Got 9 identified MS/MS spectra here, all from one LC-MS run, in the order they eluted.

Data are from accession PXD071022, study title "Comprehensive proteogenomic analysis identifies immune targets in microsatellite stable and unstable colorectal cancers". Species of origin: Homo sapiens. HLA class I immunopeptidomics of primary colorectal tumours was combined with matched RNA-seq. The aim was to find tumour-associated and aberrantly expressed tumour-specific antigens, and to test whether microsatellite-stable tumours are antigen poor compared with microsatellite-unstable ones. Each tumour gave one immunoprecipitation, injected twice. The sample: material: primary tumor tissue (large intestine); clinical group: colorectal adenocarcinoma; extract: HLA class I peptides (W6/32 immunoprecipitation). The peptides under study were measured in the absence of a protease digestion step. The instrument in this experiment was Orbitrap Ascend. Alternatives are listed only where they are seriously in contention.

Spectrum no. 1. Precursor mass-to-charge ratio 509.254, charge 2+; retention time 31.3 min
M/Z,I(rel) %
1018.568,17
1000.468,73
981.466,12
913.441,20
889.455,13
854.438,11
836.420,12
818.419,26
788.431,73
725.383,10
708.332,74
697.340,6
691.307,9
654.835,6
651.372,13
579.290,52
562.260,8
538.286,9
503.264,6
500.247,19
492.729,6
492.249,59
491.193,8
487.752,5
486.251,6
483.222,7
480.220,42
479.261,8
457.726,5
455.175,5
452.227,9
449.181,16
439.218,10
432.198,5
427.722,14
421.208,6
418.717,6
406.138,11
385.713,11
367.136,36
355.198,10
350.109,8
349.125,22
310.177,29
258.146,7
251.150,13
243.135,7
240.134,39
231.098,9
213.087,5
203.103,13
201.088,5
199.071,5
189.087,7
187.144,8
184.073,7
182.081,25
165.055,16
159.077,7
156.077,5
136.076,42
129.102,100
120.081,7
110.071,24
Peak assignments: 182.081 is y1+, 310.177 is y2+, 439.218 is y3+, 538.286 is y4+, 651.372 is y5+, 788.431 is y6+, 367.136 is b3+, 480.220 is b4+, 579.290 is b5+, 708.332 is b6+, 836.420 is b7+, 418.717 is b7++, 421.208 is y3-H2O+, 385.713 is y6-H2O++, 349.125 is b3-H2O+, 350.109 is b3-NH3+, 562.260 is b5-NH3+, 691.307 is b6-NH3+, 818.419 is b7-H2O+, 452.227 is a4+, 500.247 is p-H2O++, 240.134 is EK-H2O internal, 251.150 is HL internal, 258.146 is EK internal, 479.261 is HLVE internal, 110.071 is immonium H, 136.076 is immonium Y
Sequence: NDHLVEKY
Match probability: 0.99

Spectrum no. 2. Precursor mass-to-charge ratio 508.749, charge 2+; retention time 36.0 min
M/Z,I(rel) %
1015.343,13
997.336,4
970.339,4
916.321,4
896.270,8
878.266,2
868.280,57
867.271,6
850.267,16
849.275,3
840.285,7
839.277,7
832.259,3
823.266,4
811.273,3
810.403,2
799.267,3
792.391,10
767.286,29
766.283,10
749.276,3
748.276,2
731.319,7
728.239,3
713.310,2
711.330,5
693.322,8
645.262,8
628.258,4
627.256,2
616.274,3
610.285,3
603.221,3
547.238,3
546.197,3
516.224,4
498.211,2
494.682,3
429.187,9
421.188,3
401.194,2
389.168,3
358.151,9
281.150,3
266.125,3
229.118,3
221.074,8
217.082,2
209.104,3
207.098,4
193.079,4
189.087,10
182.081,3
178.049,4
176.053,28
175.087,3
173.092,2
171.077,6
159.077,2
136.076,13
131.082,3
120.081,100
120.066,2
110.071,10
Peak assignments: 120.066 is y1+, 207.098 is y2+, 610.285 is b5+, 711.330 is b6+, 810.403 is b7+, 189.087 is y2-H2O+, 693.322 is b6-H2O+, 792.391 is b7-H2O+, 110.071 is immonium H
Sequence: TEHELTVST
Match probability: 0.90

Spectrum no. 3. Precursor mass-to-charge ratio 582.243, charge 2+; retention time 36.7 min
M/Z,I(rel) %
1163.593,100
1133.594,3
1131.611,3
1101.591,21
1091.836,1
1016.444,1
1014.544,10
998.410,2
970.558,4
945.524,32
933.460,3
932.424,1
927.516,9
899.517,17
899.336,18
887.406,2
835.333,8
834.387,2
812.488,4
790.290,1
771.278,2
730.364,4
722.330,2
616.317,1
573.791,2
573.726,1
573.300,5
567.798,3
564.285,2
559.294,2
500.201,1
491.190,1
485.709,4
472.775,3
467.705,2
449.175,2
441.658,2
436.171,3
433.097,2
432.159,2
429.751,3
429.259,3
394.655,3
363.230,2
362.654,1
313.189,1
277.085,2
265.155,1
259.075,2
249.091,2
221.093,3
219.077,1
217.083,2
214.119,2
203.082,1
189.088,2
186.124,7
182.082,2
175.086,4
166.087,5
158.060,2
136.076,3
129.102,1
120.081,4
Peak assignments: 166.087 is y1+, 265.155 is y2+, 887.406 is y7+, 1016.444 is y8+, 277.085 is b2+, 771.278 is b6+, 899.336 is b7+, 998.410 is b8+, 259.075 is b2-H2O+, 835.333 is b7-CH4SO+, 441.658 is b7-NH3++, 491.190 is b8-NH3++, 249.091 is a2+, 573.726 is p-NH3++, 120.081 is immonium F
Sequence: M[+15.9949]ENENHQVF
Match probability: 0.90

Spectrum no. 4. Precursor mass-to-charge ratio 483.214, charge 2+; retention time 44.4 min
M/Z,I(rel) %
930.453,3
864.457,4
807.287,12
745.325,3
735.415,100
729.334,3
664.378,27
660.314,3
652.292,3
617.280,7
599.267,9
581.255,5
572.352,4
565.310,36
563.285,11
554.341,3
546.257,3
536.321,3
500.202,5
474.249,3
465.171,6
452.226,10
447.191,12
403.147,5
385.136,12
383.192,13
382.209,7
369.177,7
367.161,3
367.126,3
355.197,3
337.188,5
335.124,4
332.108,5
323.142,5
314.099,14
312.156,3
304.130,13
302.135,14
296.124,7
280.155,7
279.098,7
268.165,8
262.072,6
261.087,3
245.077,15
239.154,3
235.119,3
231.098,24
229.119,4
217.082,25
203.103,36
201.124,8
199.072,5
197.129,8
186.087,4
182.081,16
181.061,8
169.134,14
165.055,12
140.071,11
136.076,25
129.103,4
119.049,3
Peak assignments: 182.081 is y1+, 296.124 is y2+, 367.161 is y3+, 563.285 is y5+, 245.077 is b2+, 332.108 is b3+, 403.147 is b4+, 500.202 is b5+, 599.267 is b6+, 279.098 is y2-NH3+, 546.257 is y5-NH3+, 314.099 is b3-H2O+, 385.136 is b4-H2O+, 581.255 is b6-H2O+, 652.292 is b7-H2O+, 217.082 is a2+, 268.165 is APV internal, 355.197 is SAPV internal, 382.209 is PVAN internal, 136.076 is immonium Y
Sequence: DESAPVANY
Match probability: 0.99
Likely also present: TEAVLNRY, charge 2, m/z 483.26; its peaks: 231.098 is b2+, 302.135 is b3+, 452.226 is y3+, 565.310 is y4+, 664.378 is y5+, 735.415 is y6+, 864.457 is y7+

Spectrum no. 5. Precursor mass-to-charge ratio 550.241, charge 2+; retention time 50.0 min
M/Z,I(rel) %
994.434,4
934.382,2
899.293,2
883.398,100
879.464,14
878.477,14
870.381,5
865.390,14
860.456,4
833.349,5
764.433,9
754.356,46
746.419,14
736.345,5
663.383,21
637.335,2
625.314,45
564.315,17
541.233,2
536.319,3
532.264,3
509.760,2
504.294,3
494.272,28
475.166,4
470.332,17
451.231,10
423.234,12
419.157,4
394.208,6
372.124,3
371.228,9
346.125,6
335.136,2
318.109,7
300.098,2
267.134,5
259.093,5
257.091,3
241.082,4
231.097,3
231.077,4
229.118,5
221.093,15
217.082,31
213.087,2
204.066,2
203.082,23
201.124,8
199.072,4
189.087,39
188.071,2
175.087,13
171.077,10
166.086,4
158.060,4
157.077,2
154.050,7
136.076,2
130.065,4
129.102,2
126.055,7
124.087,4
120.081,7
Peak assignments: 166.086 is y1+, 267.134 is y2+, 423.234 is y3+, 494.272 is y4+, 625.314 is y5+, 754.356 is y6+, 883.398 is y7+, 217.082 is b2+, 346.125 is b3+, 475.166 is b4+, 833.349 is b7+, 736.345 is y6-H2O+, 865.390 is y7-H2O+, 994.434 is y8-H2O+, 199.072 is b2-H2O+, 189.087 is a2+, 541.233 is p-H2O++, 231.097 is EE-CO internal, 241.082 is EE-H2O internal, 259.093 is EE internal, 120.081 is immonium F
Sequence: SEEEMARTF
Match probability: 0.99

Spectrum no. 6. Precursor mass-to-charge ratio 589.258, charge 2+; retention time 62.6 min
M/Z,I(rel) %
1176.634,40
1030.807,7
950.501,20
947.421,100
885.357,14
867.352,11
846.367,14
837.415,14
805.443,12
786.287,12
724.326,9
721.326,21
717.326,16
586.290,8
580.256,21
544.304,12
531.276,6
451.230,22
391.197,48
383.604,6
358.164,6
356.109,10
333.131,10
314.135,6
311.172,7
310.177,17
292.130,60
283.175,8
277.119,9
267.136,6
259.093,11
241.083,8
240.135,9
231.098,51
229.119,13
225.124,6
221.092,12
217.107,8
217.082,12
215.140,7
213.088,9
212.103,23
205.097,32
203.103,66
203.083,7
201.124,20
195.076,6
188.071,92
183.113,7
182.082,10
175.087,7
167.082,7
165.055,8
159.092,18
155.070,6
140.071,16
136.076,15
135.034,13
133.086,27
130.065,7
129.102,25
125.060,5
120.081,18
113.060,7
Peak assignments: 182.082 is y1+, 310.177 is y2+, 586.290 is y4+, 717.326 is y5+, 846.367 is y6+, 947.421 is y7+, 231.098 is b2+, 213.088 is b2-H2O+, 314.135 is b3-H2O+, 203.103 is a2+, 580.256 is p-H2O++, 120.081 is immonium F, 136.076 is immonium Y
Sequence: TETEMFEKY
Match probability: 0.99

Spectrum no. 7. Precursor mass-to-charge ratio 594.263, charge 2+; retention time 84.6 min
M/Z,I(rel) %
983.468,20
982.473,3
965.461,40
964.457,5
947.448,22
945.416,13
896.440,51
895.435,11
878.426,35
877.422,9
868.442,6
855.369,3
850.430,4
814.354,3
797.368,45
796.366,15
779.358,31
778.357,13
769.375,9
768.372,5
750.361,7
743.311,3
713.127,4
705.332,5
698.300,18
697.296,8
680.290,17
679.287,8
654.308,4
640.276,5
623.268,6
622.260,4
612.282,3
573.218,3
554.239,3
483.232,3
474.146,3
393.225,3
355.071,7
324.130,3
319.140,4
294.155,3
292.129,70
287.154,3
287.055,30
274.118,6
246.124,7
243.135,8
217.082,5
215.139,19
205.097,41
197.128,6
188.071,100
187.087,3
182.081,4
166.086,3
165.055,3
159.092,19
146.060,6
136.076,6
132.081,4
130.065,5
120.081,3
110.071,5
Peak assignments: 182.081 is y1+, 319.140 is y2+, 743.311 is y5+, 814.354 is y6+, 243.135 is b2+, 215.139 is a2+, 110.071 is immonium H, 120.081 is immonium F, 136.076 is immonium Y
Sequence: IEMAFNYHY
Match probability: 0.90
Likely also present: ELMEHGVVSW, charge 2, m/z 593.78; its peaks: 205.097 is y1+, 292.129 is y2+, 640.276 is b5+, 697.296 is b6+, 796.366 is b7+, 895.435 is b8+, 982.473 is b9+

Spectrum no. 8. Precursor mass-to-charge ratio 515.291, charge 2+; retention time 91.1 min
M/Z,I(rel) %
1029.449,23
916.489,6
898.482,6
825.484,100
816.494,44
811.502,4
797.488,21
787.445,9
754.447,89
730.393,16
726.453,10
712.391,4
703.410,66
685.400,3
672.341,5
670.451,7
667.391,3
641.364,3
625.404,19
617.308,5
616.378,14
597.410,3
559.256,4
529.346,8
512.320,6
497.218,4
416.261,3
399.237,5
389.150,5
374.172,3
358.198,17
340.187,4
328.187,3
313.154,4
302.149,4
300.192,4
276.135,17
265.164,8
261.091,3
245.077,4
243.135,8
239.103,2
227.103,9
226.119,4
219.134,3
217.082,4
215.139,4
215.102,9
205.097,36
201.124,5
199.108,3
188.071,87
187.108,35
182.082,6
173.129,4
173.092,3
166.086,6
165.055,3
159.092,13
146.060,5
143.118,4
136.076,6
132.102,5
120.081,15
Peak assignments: 205.097 is y1+, 276.135 is y2+, 787.445 is y6+, 916.489 is y7+, 243.135 is b2+, 399.237 is b3+, 512.320 is b4+, 625.404 is b5+, 754.447 is b6+, 825.484 is b7+, 898.482 is y7-H2O+, 215.139 is a2+, 597.410 is a5+, 726.453 is a6+, 797.488 is a7+, 159.092 is immonium W
Sequence: IERILEAW
Match probability: 0.99
Likely also present: DVISSIRQL, charge 2, m/z 515.80; its peaks: 132.102 is y1+, 215.102 is b2+, 328.187 is b3+, 416.261 is y3+, 529.346 is y4+, 616.378 is y5+, 703.410 is y6+, 816.494 is y7+

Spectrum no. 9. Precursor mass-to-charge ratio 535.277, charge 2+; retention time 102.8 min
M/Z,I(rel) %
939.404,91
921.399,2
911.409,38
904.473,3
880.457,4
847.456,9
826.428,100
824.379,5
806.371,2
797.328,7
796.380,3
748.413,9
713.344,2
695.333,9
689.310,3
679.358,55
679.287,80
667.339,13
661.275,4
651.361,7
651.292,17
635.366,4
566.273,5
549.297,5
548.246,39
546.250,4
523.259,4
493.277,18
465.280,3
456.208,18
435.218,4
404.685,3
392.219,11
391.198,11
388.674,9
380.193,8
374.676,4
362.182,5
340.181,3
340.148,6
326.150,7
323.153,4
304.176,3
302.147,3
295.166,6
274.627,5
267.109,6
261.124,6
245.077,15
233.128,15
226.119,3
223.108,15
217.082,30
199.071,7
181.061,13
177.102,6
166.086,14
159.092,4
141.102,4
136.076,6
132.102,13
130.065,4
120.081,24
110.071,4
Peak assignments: 166.086 is y1+, 223.108 is y2+, 391.198 is y4+, 267.109 is b2+, 380.193 is b3+, 493.277 is b4+, 679.358 is b5+, 340.181 is b5++, 904.473 is b8+, 362.182 is b3-H2O+, 465.280 is a4+, 651.361 is a5+, 226.119 is PAG internal, 110.071 is immonium H, 120.081 is immonium F, 159.092 is immonium W
Sequence: HEIIWPAGF
Match probability: 0.99
Likely also present: DEFRMPYL, charge 2, m/z 535.75; its peaks: 132.102 is y1+, 245.077 is b2+, 295.166 is y2+, 392.219 is y3+, 523.259 is y4+, 548.246 is b4+, 679.287 is b5+, 826.428 is y6+, 939.404 is b7+